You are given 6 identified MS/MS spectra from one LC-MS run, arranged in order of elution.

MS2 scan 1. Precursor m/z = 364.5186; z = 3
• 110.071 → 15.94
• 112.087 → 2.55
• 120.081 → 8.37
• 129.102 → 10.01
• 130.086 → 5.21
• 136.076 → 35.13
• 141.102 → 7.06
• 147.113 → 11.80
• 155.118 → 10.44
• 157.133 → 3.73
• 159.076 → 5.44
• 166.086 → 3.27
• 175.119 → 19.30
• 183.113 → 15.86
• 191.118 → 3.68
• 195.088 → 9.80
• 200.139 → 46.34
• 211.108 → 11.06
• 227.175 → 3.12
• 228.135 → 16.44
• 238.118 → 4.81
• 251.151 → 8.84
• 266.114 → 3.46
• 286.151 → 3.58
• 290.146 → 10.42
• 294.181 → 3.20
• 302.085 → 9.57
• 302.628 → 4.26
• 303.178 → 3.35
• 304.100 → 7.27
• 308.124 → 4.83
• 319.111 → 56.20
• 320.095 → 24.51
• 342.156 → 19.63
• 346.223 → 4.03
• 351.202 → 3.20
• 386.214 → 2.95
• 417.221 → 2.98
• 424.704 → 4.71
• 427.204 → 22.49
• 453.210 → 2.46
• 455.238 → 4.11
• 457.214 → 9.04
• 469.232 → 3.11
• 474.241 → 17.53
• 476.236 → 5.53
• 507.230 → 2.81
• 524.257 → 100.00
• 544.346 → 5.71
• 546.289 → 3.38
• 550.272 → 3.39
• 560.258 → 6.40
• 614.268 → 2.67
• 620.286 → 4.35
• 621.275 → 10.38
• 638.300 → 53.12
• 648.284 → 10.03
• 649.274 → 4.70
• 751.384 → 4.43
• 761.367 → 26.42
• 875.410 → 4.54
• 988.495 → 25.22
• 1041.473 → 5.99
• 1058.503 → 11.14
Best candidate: GHFIYGNQR
Confidence: high
Intensity explained: 20%
Cleavages seen: 7 of 8
Marked peaks: Imm-H (110.071); Imm-R-NH3 (112.087); Imm-F (120.081); Imm-Y (136.076); y1 (175.119); b2 (195.088); y2-NH3 (286.151); y2 (303.178); b3 (342.156); y3 (417.221); b4 (455.238); y4-NH3 (457.214); y4 (474.241)
Probably co-isolated: NLNINPHDR, 3+, precursor 364.86. Ions: b2 (228.135); y2 (290.146); y3 (427.204); y4 (524.257); y5 (638.300); y6 (751.384)

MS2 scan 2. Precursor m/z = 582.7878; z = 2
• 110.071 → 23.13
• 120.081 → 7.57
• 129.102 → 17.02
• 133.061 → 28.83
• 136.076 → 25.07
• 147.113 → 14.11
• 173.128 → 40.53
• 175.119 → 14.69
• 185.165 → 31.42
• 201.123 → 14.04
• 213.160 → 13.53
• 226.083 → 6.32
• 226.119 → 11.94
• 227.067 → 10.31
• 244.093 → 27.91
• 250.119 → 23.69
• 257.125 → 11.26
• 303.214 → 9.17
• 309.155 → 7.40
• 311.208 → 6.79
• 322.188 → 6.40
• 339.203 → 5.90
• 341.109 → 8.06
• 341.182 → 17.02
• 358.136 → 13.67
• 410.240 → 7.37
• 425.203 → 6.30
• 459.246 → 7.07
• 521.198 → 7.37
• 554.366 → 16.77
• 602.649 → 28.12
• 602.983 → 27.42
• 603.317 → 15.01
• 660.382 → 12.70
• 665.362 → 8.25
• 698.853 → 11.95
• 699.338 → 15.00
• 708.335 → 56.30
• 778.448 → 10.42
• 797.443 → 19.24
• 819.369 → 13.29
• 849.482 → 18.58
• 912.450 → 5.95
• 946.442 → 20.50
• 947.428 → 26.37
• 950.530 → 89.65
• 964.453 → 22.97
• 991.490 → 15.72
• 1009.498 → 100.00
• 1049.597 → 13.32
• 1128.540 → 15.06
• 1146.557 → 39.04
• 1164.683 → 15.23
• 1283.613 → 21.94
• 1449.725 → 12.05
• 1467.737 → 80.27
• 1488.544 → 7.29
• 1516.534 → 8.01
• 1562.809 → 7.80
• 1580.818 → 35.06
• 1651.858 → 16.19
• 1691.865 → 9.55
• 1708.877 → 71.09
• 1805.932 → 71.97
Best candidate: TVQQPWYDK
Confidence: high
Intensity explained: 19%
Cleavages seen: 4 of 8
Marked peaks: y1-H2O (129.102); Imm-Y (136.076); y1 (147.113); a2 (173.128); b2 (201.123); y3 (425.203); y5 (708.335); y6-NH3 (819.369); y7-H2O (946.442); y7-NH3 (947.428); y7 (964.453)
Probably co-isolated: IVTAINEFKK, 2+, precursor 581.85. Ions: b2 (213.160); y5 (665.362); y6 (778.448); y7 (849.482); y8 (950.530); y9 (1049.597)

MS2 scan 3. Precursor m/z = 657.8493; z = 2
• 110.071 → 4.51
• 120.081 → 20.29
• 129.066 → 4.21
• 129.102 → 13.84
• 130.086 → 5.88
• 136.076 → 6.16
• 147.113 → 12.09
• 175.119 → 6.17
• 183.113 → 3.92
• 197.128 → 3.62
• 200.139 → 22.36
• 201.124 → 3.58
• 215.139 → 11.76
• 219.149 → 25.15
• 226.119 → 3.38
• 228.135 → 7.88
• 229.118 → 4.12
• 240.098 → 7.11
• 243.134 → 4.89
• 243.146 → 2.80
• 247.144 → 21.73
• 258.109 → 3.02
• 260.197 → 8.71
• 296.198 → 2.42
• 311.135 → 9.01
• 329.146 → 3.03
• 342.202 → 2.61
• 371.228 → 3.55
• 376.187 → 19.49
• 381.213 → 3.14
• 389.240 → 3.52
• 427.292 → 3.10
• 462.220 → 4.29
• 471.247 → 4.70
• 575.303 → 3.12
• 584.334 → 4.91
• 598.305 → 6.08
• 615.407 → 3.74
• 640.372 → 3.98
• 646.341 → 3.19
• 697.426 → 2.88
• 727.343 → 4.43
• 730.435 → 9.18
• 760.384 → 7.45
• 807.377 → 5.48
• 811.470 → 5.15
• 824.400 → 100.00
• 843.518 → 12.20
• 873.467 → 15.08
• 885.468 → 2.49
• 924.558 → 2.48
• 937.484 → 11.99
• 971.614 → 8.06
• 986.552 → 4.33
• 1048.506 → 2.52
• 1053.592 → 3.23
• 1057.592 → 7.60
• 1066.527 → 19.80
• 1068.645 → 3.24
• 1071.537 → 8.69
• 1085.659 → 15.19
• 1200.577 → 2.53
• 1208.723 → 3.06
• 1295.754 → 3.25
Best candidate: EQAILNAIEEGK
Confidence: high
Intensity explained: 18%
Cleavages seen: 8 of 11
Marked peaks: y1-H2O (129.102); y1-NH3 (130.086); y1 (147.113); b2-H2O (240.098); b2 (258.109); b3-H2O (311.135); b3 (329.146); y4 (462.220); y5 (575.303); y6 (646.341); y7 (760.384); y8 (873.467); y9 (986.552); y10 (1057.592)

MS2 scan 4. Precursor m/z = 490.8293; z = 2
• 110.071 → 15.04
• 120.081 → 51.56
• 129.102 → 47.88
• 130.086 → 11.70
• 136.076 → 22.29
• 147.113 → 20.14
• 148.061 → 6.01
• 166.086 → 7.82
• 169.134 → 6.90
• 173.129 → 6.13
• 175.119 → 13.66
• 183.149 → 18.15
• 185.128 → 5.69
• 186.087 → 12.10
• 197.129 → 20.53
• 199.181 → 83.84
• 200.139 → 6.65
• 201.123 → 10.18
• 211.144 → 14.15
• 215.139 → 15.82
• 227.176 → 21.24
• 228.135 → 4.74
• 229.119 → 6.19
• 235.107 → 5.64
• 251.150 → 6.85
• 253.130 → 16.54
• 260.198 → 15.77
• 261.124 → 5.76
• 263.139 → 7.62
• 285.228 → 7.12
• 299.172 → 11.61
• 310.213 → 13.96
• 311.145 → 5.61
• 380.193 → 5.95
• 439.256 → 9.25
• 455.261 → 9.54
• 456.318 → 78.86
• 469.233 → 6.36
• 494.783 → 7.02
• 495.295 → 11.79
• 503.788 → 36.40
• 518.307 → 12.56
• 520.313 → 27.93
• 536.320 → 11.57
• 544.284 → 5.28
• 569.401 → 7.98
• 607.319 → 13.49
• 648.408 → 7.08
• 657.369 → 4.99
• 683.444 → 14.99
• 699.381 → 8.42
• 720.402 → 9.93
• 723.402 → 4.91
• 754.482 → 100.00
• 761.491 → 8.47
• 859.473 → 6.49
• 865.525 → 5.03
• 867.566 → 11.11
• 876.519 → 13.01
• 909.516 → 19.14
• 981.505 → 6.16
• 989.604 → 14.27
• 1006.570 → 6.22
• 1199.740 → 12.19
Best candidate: NALLPLVLK
Confidence: fairly high
Runners-up: NALLLPVLK [very low]
Two adjacent residues could be the other way round.
Intensity explained: 12%
Cleavages seen: 5 of 8
Marked peaks (first sequence): y1-H2O (129.102); y1-NH3 (130.086); y1 (147.113); b2 (186.087); y2 (260.198); b3 (299.172); y5 (569.401)

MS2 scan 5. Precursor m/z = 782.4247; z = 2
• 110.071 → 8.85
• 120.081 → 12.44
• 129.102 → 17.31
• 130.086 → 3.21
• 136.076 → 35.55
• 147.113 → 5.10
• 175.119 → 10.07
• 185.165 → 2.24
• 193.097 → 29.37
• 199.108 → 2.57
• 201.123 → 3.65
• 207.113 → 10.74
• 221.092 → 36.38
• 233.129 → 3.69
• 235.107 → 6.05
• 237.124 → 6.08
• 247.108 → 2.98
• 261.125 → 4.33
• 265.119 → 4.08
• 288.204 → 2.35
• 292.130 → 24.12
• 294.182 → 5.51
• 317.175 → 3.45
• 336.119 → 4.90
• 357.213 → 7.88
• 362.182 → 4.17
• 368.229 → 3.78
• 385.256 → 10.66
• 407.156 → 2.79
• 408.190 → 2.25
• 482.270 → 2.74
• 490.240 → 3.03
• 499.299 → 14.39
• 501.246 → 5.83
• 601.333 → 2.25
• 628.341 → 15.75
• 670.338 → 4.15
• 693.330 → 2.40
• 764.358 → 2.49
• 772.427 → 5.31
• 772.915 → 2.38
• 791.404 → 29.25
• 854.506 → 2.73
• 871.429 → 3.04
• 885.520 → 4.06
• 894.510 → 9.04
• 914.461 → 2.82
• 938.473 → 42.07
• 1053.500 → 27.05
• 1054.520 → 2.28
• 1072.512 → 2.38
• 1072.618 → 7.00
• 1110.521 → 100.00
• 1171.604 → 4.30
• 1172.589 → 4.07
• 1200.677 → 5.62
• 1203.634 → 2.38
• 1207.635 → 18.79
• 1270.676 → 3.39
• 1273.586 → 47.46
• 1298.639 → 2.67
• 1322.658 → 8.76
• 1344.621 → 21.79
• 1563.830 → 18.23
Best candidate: KIDPSEPFSAVVFK
Confidence: fairly high
Intensity explained: 16%
Cleavages seen: 8 of 13
Marked peaks: Imm-F (120.081); y1-H2O (129.102); y1-NH3 (130.086); y1 (147.113); y2 (294.182); b3 (357.213); b9++ (501.246); b6 (670.338); y8 (894.510); b8 (914.461); b10-H2O (1054.520); b11 (1171.604); y11 (1207.635); b12 (1270.676); y12 (1322.658)

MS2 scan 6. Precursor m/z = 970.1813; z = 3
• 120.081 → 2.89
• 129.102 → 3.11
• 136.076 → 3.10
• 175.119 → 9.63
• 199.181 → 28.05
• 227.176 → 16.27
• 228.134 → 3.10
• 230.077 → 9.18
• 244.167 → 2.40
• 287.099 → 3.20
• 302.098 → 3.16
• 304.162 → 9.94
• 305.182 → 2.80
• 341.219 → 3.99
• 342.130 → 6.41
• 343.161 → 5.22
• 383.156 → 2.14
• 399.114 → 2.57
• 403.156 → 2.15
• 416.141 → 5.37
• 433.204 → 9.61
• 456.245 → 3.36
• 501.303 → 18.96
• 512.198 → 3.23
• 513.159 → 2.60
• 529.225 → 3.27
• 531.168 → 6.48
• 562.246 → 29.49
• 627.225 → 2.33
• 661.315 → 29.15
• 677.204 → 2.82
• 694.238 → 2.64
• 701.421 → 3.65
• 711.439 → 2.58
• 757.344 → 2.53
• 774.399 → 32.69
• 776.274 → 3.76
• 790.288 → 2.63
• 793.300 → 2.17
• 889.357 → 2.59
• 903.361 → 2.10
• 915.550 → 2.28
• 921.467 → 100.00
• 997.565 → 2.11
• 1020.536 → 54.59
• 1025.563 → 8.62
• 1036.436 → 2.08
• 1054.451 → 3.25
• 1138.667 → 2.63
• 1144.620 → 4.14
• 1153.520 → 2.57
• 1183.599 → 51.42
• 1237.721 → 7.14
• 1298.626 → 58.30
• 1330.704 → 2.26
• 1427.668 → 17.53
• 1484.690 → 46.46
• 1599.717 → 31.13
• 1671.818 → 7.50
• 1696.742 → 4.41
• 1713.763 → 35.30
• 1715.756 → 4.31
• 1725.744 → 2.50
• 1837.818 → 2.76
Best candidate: IKQELVENALVPEDWGGDTITVPVSAK
Confidence: fairly high
Intensity explained: 9%
Cleavages seen: 9 of 26
Marked peaks: y1-H2O (129.102); y3 (305.182); y5 (501.303); y7 (701.421); b6 (711.439); y9 (915.550); a9 (997.565); b9 (1025.563); y12 (1144.620); b11 (1237.721); y13 (1330.704); y16 (1671.818)

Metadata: The peptides come from proteins digested with trypsin. The instrument in this experiment was Orbitrap Exploris 480.